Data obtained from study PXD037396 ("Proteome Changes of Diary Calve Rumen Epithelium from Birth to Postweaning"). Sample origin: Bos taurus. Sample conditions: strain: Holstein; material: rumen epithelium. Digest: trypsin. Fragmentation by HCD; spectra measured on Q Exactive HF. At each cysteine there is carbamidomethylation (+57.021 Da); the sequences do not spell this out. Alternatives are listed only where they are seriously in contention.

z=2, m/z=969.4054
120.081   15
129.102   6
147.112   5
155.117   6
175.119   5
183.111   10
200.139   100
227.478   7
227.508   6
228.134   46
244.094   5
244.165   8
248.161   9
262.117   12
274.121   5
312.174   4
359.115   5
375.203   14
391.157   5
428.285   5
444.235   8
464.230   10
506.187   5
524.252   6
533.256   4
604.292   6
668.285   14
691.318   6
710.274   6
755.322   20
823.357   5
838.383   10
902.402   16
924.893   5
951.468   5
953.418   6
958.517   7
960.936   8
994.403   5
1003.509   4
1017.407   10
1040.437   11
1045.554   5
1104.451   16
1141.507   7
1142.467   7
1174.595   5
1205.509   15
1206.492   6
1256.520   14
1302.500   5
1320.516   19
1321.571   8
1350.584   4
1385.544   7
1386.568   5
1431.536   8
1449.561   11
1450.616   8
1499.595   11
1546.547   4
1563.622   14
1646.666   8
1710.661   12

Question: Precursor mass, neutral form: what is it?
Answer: 1936.796 Da, which is the difference m/z − 1.00728 multiplied by 2.

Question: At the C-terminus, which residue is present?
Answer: Lysine, symbol K.

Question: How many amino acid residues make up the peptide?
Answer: It has 17 residues.

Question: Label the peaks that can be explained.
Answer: y1 (147.11), y2 (248.16), y4 (464.23), y6 (668.29), y7 (755.32), y8 (902.40), y9 (1017.41), y10 (1104.45), y11 (1205.51), y12 (1320.52), y13 (1449.56), y14 (1563.62), y15 (1710.66), b2 (228.13), b3 (375.20), y1-H2O (129.10), y6-CH4SO (604.29), y9-CH4SO (953.42), y12-CH4SO (1256.52), y12-H2O (1302.50), y13-H2O (1431.54), y15-CH4SO (1646.67), a2 (200.14), internal-NE (244.09), internal-FN (262.12), internal-FNE (391.16), internal-FNED (506.19), immonium F (120.08)

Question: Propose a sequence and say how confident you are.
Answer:
- NIFNEDTSDFSGM(ox)SETK: confident